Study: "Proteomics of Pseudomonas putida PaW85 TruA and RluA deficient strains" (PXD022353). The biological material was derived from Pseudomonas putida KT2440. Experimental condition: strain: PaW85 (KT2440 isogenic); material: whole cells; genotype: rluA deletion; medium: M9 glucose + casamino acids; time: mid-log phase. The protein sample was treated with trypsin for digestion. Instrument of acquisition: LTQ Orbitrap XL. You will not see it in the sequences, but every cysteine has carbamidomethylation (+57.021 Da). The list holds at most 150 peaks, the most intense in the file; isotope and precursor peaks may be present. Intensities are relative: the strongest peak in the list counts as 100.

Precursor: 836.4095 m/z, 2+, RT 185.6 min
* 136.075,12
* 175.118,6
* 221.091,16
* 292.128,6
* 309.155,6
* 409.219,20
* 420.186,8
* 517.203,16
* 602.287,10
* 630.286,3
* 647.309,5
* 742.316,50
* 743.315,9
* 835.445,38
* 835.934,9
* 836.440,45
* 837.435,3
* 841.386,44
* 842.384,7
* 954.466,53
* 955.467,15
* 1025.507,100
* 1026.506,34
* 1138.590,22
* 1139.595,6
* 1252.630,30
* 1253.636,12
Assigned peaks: y9 1025.51, y8 954.47, y6 742.32, y7 841.39, y9 iso1 1026.51, y11 1252.63, y10 1138.59, y3 409.22, b5-NH3 517.20, b2 221.09, y8 iso1 955.47, immonium Y 136.08, y11 iso1 1253.64, y6 iso1 743.32, b4 420.19, y7 iso1 842.38, y10 iso1 1139.60, b3 292.13, y1 175.12, b6 647.31, b6-NH3 630.29
Putative peptide: YGAQNLALVSMDSFR - 0.95; alternatively YGAQNIALVSMDSFR - 0.05
PTMs: none | Matched intensity: 81% | Bond coverage: 10 of 14 | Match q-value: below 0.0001 | Measured neutral mass: 1670.804 Da | Residues whose order the peaks leave open: Y1-G2, S10-D12, S13-F14